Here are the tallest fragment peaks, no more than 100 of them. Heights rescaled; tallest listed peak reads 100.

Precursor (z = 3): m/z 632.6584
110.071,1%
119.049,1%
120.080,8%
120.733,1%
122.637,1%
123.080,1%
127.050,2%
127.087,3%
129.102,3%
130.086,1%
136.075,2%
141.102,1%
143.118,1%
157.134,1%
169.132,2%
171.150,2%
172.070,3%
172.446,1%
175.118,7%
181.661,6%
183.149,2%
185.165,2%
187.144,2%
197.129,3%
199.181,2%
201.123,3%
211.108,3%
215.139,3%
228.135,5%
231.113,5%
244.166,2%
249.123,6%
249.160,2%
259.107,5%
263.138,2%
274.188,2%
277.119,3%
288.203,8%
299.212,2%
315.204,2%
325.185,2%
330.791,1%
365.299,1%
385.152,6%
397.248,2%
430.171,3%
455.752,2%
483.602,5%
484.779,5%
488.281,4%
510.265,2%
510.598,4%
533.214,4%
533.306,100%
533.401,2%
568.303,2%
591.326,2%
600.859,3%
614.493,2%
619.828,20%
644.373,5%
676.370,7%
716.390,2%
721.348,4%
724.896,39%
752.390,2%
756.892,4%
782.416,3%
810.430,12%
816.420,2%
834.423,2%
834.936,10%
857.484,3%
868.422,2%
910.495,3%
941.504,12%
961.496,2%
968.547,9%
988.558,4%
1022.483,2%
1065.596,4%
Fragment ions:
ion	m/z
y1 +R	175.118
y4 +ELA	488.281
y6 +LD	716.390
y8 +PP	910.495
y8++	455.752
y10++ +DR	591.326
y11++ +G	619.828
y12++ +L	676.370
y13++ +P	724.896
y15++ +GN	810.430
b2 +EF	277.119
b2-H2O	259.107
b4-H2O	430.171
a2	249.123
internal-NPL	325.185
imm(F)	120.080
Possible peptides:
- EFGNPLGDRPPLDELAR, 99%
PTMs: none; Calculated monoisotopic mass: 1894.9537 Da; Error: -0.2 ppm; Matched intensity: 30%; Protein match: Anti-sigma-D factor RsdA (rsdA, P9WJ71); Taxon: Mycobacterium tuberculosis; Residues the ladder does not order: E1-F2, G3-N4, D8-R9, L12-D13, E14-A16

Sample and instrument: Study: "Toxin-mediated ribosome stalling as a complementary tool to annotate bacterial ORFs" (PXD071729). Taxonomy: Mycobacterium tuberculosis H37Rv. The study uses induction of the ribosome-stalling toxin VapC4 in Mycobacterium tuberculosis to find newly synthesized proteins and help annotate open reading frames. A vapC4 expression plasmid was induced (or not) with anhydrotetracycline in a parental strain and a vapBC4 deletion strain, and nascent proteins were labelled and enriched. The protein sample was treated with trypsin for digestion. Instrument = Orbitrap Eclipse.